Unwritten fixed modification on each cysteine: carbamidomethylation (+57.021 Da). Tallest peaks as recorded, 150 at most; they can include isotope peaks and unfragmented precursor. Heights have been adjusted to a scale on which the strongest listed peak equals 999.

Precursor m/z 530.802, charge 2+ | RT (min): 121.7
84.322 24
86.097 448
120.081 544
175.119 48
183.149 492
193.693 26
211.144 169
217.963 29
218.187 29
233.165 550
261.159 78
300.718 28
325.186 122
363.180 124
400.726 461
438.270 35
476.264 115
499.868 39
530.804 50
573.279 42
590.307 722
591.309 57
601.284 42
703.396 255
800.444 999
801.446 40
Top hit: LFPINIGMR - 99%
PTMs: none
Molecular formula: C49H81N13O11S
Monoisotopic mass: 1059.5899 Da
Backbone bonds with an ion: 6 of 8
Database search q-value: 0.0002
Fragment ions:
- 800.444: y(7)
- 590.307: y(5)
- 233.165: a(2)
- 120.081: imm. F
- 183.149: internal PI-CO
- 400.726: y(7)++
- 86.097: imm. L/I
- 703.396: y(6)
- 211.144: internal PI
- 363.180: y(3)
- 325.186: internal PIN
- 476.264: y(4)
- 261.159: b(2)
- 591.309: y(5) isotope
- 530.804: p++
- 175.119: y(1)
- 573.279: y(5)-NH3
- 801.446: y(7) isotope
- 438.270: internal PINI

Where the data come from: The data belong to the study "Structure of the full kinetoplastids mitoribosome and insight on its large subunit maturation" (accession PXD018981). The study covers Leishmania tarentolae and Trypanosoma cruzi cruzi. The proteins underwent trypsin digestion. The data come from Q Exactive.